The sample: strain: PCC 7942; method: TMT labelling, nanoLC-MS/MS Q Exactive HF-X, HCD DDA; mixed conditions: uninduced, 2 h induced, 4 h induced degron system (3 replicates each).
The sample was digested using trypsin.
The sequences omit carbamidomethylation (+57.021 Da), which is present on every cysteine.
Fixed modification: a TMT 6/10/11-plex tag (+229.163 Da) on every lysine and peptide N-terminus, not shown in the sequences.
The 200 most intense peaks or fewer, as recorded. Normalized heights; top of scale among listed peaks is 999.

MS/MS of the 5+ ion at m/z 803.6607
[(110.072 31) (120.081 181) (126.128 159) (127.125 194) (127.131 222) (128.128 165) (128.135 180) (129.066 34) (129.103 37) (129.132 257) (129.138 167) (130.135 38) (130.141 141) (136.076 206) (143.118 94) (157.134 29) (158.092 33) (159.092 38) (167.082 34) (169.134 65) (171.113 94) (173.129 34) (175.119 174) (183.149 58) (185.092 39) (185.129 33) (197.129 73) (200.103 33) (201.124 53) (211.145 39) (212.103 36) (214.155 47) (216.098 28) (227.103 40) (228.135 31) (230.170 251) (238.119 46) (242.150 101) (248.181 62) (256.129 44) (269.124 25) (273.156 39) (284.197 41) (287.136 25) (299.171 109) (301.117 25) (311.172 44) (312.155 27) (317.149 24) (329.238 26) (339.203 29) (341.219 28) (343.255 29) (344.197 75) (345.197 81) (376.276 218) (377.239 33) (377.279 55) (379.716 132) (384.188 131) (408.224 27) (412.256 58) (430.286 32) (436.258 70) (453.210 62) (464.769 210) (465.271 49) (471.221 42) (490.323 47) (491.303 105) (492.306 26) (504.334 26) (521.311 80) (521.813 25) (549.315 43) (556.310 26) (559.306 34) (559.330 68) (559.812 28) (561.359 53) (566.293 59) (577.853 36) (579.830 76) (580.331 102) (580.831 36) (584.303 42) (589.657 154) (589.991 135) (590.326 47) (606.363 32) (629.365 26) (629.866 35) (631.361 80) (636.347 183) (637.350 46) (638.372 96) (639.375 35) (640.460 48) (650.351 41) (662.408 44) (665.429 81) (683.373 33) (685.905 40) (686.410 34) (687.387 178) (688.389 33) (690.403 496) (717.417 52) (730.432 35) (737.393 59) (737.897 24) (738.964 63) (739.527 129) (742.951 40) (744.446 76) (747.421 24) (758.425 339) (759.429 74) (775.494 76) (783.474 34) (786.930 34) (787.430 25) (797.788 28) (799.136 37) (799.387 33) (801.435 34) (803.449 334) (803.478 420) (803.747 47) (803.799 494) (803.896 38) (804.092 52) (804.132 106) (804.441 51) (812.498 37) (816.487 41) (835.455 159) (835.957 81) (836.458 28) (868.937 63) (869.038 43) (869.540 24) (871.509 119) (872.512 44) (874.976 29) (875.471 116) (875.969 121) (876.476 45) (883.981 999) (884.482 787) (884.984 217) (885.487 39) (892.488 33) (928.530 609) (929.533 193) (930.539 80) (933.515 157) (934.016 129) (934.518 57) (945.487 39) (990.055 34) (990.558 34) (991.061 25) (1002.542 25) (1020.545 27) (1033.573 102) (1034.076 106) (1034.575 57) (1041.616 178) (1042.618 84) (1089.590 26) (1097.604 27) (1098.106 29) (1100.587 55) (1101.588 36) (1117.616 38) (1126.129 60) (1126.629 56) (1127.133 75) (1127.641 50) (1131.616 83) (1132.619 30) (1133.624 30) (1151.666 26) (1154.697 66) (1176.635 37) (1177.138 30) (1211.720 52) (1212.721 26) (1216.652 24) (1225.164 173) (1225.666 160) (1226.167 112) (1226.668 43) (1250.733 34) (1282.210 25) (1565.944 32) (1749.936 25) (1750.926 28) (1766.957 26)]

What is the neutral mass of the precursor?
Evaluating 5 × (m/z − 1.00728) gives 4013.267 Da.

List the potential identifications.
SLEQALGILGLQLPSAQSLVPPVNLEPLRDYGQLR
Confidence: confident, 99%
Could also be: none found

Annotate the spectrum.
883.981 y(15)++; 884.482 y(15)++ isotope; 928.530 b(7); 758.425 b(5); 129.132 reporter ion; 230.170 cleaved tag; 127.131 reporter ion; 884.984 y(15)++ 2nd isotope; 136.076 Imm-Y; 127.125 reporter ion; 929.533 b(7) isotope; 636.347 y(5); 128.135 reporter ion; 1041.616 b(8); 687.387 b(4); 175.119 y(1); 1225.164 y(22)++; 129.138 reporter ion; 128.128 reporter ion; 1225.666 y(22)++ isotope; 835.455 y(14)++; 126.128 reporter ion; 933.515 y(16)++; 589.657 y(15)+++; 130.141 reporter ion; 589.991 y(15)+++ isotope; 384.188 int. PSAQ; 934.016 y(16)++ isotope; 875.969 y(15)-NH3++ isotope; 871.509 b(6); 875.471 y(15)-NH3++; 1226.167 y(22)++ 2nd isotope; 299.171 int. GLQ; 1034.076 y(18)++ isotope; 1033.573 y(18)++; 242.150 int. LQ; 171.113 int. LG; 143.118 int. LG-CO; 1042.618 b(8) isotope; 835.957 y(14)++ isotope; 521.311 int. PPVNL; 930.539 b(7) 2nd isotope; 759.429 b(5) isotope; 197.129 int. VP; 559.330 b(3); 1154.697 b(9); 169.134 int. VP-CO; 737.393 y(12)++; 183.149 int. LP-CO; 412.256 int. LGLQ; 1034.575 y(18)++ 2nd isotope; 934.518 y(16)++ 2nd isotope; 1100.587 y(9)-NH3; 201.124 int. SL; 1211.720 b(10); 214.155 int. LQ-CO; 590.326 y(15)+++ 2nd isotope; 238.119 int. PSA-H2O; 637.350 y(5) isotope; 876.476 y(15)-NH3++ 2nd isotope; 311.172 int. PVN; 872.512 b(6) isotope; 256.129 int. PSA; 1226.668 y(22)++ 3rd isotope; 471.221 int. PSAQS; 584.303 int. PSAQSL; 284.197 int. LGI; 650.351 int. PPVNLE; 227.103 int. EP; 185.092 int. PS; 885.487 y(15)++ 3rd isotope; 211.145 int. LP; 1117.616 y(9); 130.135 reporter ion; 1176.635 y(21)++; 1101.588 y(9)-NH3 isotope; 730.432 a(5); 559.306 y(9)++; 990.055 y(17)++; 167.082 int. PS-H2O; 786.930 y(13)++; 990.558 y(17)++ isotope; 173.129 int. SL-CO; 158.092 y(1)-NH3; 185.129 int. AL; 200.103 int. QA; 688.389 b(4) isotope; 1565.944 b(13); 430.286 b(2); 228.135 int. NL; 1177.138 y(21)++ isotope; 157.134 int. AL-CO; 1098.106 y(19)++ isotope; 339.203 int. QLP; 874.976 y(15)-H2O++; 1750.926 y(15)-NH3 isotope; 559.812 y(9)++ isotope; 836.458 y(14)++ 2nd isotope; 216.098 int. QS; 341.219 int. GILG; 408.224 int. PPVN; 1097.604 y(19)++; 1212.721 b(10) isotope; 1766.957 y(15); 269.124 int. SAQ-H2O; 287.136 int. SAQ; 787.430 y(13)++ isotope; 991.061 y(17)++ 2nd isotope; 1002.542 y(8)-H2O; 1749.936 y(15)-NH3; 1216.652 y(22)-NH3++; 737.897 y(12)++ isotope

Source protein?
Uncharacterized protein (Synpcc7942_1127, Q31P62), residues 102 to 136.

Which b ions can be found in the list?
b2, b3, b4, b5, b6, b7, b8, b9, b10 and b13.